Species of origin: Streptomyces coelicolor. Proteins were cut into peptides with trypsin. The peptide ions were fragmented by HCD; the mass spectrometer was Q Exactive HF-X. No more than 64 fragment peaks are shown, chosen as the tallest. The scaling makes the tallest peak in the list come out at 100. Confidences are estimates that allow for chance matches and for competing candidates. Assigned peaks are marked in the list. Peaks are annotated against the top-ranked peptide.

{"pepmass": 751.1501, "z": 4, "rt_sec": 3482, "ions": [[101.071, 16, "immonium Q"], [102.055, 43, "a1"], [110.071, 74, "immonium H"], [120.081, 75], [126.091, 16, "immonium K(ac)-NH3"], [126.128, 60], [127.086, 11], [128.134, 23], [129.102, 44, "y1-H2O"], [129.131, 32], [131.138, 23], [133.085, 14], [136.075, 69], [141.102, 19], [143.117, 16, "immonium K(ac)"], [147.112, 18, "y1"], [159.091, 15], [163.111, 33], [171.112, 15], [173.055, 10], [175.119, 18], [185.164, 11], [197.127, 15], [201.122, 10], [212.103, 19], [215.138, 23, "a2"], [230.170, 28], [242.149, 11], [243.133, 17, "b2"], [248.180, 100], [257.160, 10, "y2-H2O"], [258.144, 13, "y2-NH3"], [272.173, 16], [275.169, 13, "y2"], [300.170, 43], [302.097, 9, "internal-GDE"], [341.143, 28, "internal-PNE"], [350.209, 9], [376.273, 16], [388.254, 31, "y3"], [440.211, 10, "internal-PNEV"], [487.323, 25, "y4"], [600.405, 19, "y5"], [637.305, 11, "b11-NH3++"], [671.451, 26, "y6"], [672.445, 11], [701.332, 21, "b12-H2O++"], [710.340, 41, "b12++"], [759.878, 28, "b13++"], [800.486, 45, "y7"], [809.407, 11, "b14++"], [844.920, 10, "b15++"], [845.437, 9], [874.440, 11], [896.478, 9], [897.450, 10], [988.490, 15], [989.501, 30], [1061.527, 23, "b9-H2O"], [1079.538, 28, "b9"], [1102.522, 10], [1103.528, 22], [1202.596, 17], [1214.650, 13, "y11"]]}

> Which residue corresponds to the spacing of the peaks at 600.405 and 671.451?
With a residue mass of 71.037, alanine (A) matches the gap of 71.046.

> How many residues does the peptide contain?
27 residues.

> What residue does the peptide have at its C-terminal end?
K = lysine.

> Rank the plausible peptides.
ELSIK(ac)HDVDPNEVVAVGDEIEALVLQK
ID confidence: very high, 98%

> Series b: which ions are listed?
b2, b9, b12, b13, b14 and b15.